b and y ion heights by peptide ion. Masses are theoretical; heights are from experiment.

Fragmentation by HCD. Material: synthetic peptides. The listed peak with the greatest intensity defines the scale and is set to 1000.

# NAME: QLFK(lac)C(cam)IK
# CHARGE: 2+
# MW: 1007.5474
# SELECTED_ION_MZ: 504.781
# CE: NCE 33
147.113=1000 y1
260.197=751 y2
589.334=200 b4
242.150=187 b2
389.218=172 b3

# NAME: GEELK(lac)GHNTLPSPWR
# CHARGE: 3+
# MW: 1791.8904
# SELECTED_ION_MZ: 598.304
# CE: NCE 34
642.336=1000 y5
175.119=234 y1
187.071=213 b2
458.251=140 y3
682.857=96 y11 2+
970.510=91 y8
316.114=89 b3
321.672=74 y5 2+
545.283=73 y4
1038.485=69 b9
755.420=64 y6
739.399=58 y12 2+
1164.591=58 y10
856.468=48 y7
554.288=46 y9 2+
803.920=46 y13 2+
582.799=40 y10 2+
937.437=31 b8
1151.569=20 b10
429.198=20 b4
1107.569=16 y9
823.394=16 b7
361.198=15 y2
315.161=13 b5 2+
629.314=13 b5
1364.707=12 y11
229.629=11 y3 2+
576.288=10 b10 2+

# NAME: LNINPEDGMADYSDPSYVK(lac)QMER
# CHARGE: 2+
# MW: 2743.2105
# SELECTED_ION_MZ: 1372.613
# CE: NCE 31
228.134=1000 b2
1209.593=982 y9
763.377=458 y5
1145.486=397 y19 2+
563.261=283 y4
862.445=254 y6
435.202=235 y3
175.119=231 y1
455.261=202 b4
1324.620=193 y10
341.218=174 b3
1689.742=150 y13
1574.716=144 y12
1760.780=133 y14
1411.652=131 y11
681.357=111 b6
304.162=108 y2
796.384=106 b7
984.445=68 b9
1025.508=66 y7
1055.483=52 b10
1112.541=50 y8
1170.510=33 b11
1535.632=31 b14
1948.842=24 y16
1202.507=15 y20 2+
974.924=13 y16 2+
552.314=11 b5
1420.605=8 b13
787.861=4 y12 2+

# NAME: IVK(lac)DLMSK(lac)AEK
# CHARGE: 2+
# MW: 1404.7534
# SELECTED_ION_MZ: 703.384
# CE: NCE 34
993.492=1000 y8
1193.608=958 y9
765.381=474 y6
878.465=470 y7
634.341=463 y5
213.160=219 b2
347.193=210 y3
547.309=161 y4
597.308=159 y9 2+
413.276=132 b3
147.113=128 y1
528.303=118 b4
1292.677=113 y10
276.155=85 y2
430.233=30 b7 2+
646.842=22 y10 2+
772.427=20 b6

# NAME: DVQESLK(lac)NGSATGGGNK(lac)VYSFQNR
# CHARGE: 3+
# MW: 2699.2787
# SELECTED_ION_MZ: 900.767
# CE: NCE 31
814.384=1000 y6
651.321=951 y5
175.119=692 y1
913.453=643 y7
564.289=349 y4
289.162=299 y2
343.161=253 b3
417.220=216 y3
559.236=188 b5
215.103=186 b2
1113.569=155 y8
472.204=144 b4
1398.676=127 y12
672.320=102 b6
1142.540=97 b21 2+
872.436=76 b7
1043.500=63 b9
1206.569=59 b22 2+
1201.570=47 b11
829.400=43 y15 2+
1025.490=38 b19 2+
407.696=36 y6 2+
1227.612=34 y9
894.424=33 b17 2+
614.309=32 y9 2+
750.365=21 y13 2+
436.722=15 b7 2+
785.884=14 y14 2+

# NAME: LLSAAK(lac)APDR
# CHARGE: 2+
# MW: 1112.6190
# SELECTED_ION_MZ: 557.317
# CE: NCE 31
887.458=1000 y8
227.175=358 b2
729.389=332 y6
458.236=326 y4
658.352=248 y5
800.426=234 y7
175.119=196 y1
387.199=155 y3
1000.542=94 y9
314.207=87 b3
365.198=68 y6 2+
385.245=34 b4
444.233=27 y8 2+
329.680=23 y5 2+
400.717=23 y7 2+
500.775=17 y9 2+
456.282=14 b5
656.398=7 b6
290.146=7 y2
470.261=2 b9 2+
727.435=2 b7

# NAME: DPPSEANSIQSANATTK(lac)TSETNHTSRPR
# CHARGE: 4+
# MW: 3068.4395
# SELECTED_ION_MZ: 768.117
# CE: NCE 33
1080.025=1000 y19 2+
1015.996=892 y18 2+
936.962=863 y16 2+
798.326=565 b8
844.422=564 y14 2+
793.898=441 y13 2+
911.411=366 b9
879.940=359 y15 2+
175.119=357 y1
972.480=322 y17 2+
643.316=255 y11 2+
213.087=217 b2
711.294=156 b7
743.374=153 y12 2+
1136.568=106 y20 2+
526.214=100 b5

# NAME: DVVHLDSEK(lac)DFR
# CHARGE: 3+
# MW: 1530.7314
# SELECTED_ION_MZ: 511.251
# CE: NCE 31
322.187=1000 y2
437.214=623 y3
637.330=479 y4
175.119=296 y1
766.373=225 y5
215.103=218 b2
319.169=197 y4 2+
659.325=195 y10 2+
609.791=184 y9 2+
1081.516=176 y8
451.230=175 b4
679.341=168 b6
968.432=118 y7
895.416=114 b8
564.314=110 b5
383.690=83 y5 2+
853.405=34 y6
219.111=10 y3 2+
1210.559=7 b10
226.119=6 b4 2+
484.720=6 y7 2+
1095.532=3 b9
548.269=2 b9 2+

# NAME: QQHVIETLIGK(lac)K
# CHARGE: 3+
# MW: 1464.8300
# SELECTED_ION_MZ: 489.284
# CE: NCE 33
404.250=1000 y3
517.334=902 y4
394.183=222 b3
347.229=209 y2
630.419=194 y5
147.113=191 y1
493.252=181 b4
731.466=122 y6
836.426=91 b7
860.509=87 y7
735.378=86 b6
606.336=81 b5
368.193=51 b6 2+
259.171=50 y4 2+

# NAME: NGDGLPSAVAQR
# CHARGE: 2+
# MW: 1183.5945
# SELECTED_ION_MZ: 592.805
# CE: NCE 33
728.405=1000 y7
364.706=57 y7 2+
631.352=49 y6
175.119=45 y1
898.510=34 y9
374.215=33 y3
544.320=31 y5
473.283=23 y4
841.489=16 y8
303.178=9 y2
1013.537=6 y10
172.072=6 b2
1070.559=3 y11

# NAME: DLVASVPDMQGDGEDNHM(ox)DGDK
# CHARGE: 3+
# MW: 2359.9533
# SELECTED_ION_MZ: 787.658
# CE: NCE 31
229.118=1000 b2
888.825=715 y16 2+
147.113=605 y1
328.187=395 b3
1305.465=300 y12
319.161=240 y3
718.282=225 y6
938.360=217 y17 2+
1133.416=182 y10
947.352=169 y8
1056.503=151 b10
585.324=146 b6
399.224=136 b4
581.224=90 y5
981.876=74 y18 2+
840.299=73 y15 2+
1433.523=64 y13
486.256=61 b5
782.786=47 y14 2+
1285.573=23 b13
964.393=18 b18 2+
1776.644=15 y16

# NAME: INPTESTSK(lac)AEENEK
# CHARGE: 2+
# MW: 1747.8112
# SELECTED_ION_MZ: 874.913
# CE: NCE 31
761.349=1000 y13 2+
1194.548=597 y10
147.113=536 y1
228.134=525 b2
719.321=498 y6
1006.469=453 y8
1323.591=435 y11
919.437=421 y7
519.241=382 y4
648.284=380 y5
276.155=317 y2
1107.516=294 y9
390.198=279 y3
1521.692=267 y13
1424.639=131 y12
662.299=125 y11 2+
554.262=90 y9 2+
426.235=49 b4
818.371=43 y14 2+
325.187=21 b3
551.275=16 b10 2+
1030.505=13 b9

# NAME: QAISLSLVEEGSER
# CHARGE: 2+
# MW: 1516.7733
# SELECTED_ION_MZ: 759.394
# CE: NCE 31
1005.485=1000 y9
1205.601=886 y11
200.103=526 b2
313.187=470 b3
805.369=468 y7
175.119=456 y1
706.300=455 y6
1118.569=414 y10
1318.685=322 y12
918.453=301 y8
448.215=226 y4
577.258=144 y5
400.219=84 b4
391.194=42 y3
600.335=39 b6
1070.573=29 b10
513.303=26 b5
1127.594=23 b11
695.365=21 y13 2+
1389.722=12 y13